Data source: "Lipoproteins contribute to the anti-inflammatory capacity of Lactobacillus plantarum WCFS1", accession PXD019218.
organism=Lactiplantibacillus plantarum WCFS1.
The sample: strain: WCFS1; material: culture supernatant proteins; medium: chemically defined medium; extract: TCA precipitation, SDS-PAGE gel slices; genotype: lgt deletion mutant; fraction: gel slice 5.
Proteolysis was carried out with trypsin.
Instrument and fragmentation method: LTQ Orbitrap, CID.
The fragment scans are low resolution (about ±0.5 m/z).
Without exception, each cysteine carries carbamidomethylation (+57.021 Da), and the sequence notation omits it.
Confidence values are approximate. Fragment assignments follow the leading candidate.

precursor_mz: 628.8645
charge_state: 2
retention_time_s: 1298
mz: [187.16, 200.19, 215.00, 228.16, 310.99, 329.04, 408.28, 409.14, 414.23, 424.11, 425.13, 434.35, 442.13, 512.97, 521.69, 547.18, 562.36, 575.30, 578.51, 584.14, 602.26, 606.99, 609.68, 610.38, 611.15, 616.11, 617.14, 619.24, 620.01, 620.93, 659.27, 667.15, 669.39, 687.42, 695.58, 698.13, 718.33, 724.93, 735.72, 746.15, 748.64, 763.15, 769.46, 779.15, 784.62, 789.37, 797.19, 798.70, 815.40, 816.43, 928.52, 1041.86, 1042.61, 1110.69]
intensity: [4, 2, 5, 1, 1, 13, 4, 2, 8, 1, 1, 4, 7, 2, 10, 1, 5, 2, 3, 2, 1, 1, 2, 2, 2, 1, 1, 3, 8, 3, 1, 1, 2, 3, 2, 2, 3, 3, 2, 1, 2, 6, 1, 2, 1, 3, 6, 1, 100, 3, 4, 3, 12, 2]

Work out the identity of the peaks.
434.35 y4
562.36 y5 +K
718.33 y7 +GV
815.40 y8 +P
408.28 y8(2+)
928.52 y9 +I
1042.61 y10 +N
521.69 y10(2+)
215.00 b2 +TI
329.04 b3 +N
442.13 b4 +I
187.16 a2
414.23 a4
620.01 parent-H2O(2+)
816.43 y8 iso1

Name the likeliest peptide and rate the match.
TINIPGVKTGEK (near certain, 99%)

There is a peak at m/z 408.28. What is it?
The ion observed at m/z 408.28 is y8(2+). It represents the last 8 residues (PGVKTGEK), charge 2+.

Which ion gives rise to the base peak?
mz=815.40; ion=y8; description=the last 8 residues (PGVKTGEK), charge 1+

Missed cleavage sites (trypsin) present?
The missed-cleavage count is 1, with no cut after K8.